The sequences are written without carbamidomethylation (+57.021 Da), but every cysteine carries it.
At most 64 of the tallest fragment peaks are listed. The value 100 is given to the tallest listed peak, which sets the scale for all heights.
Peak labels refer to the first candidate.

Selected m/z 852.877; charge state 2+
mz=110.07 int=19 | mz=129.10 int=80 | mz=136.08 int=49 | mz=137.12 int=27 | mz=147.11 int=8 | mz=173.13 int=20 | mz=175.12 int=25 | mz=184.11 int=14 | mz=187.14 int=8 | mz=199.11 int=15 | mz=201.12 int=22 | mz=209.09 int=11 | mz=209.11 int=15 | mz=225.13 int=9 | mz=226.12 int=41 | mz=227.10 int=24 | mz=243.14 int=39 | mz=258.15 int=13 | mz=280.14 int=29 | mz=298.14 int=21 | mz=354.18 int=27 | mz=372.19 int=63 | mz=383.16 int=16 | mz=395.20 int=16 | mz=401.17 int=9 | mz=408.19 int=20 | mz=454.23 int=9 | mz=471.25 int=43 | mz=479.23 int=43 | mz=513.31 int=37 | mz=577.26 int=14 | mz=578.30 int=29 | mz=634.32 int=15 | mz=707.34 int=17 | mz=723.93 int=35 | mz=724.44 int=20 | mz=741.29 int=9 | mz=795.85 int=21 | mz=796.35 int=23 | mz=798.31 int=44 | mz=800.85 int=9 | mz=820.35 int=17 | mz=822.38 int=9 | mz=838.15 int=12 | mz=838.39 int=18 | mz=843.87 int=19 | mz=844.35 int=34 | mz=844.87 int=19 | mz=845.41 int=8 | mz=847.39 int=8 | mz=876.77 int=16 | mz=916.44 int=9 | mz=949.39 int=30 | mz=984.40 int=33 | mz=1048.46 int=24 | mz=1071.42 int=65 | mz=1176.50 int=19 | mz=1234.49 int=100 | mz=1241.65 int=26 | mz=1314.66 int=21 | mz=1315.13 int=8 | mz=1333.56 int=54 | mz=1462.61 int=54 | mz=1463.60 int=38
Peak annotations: y1 +R (175.12), y3 +YG (395.20), y6 +CGE (741.29), y7 +G (798.31), y8 +W (984.40), y9 +S (1071.42), y10 +Y (1234.49), y11 +V (1333.56), y12 +E (1462.61), y13^2+ +K (795.85), b2 +NK (243.14), b3 +E (372.19), b4 +V (471.25), b5 +Y (634.32), b2-H2O (225.13), b2-NH3 (226.12), b3-H2O (354.18), b4-NH3 (454.23), prec-H2O^2+ (843.87), prec-NH3^2+ (844.35), int KE (258.15), imm. Y (136.08), y13^2+ M+1 (796.35)
Proposed peptide: NKEVYSWGCGEYGR (prob. 0.99)
PTMs: only the fixed ones
Calculated monoisotopic mass: 1703.7362 Da
Bond coverage: 10 of 13
Protein: Serine/threonine-protein kinase Nek9 (NEK9, Q8TD19)
Neutral mass: 1703.739 Da

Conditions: The origin of the sample is Homo sapiens. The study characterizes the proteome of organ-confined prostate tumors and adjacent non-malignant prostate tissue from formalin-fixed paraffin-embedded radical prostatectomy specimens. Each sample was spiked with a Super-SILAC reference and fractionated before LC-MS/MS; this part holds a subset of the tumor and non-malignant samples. Sample conditions: material: prostate tissue (FFPE radical prostatectomy); extract: whole cell protein extract, SAX fractionated; method: Super-SILAC spike-in reference, Q Exactive. The sample was digested using trypsin. Note that fragmentation was by HCD.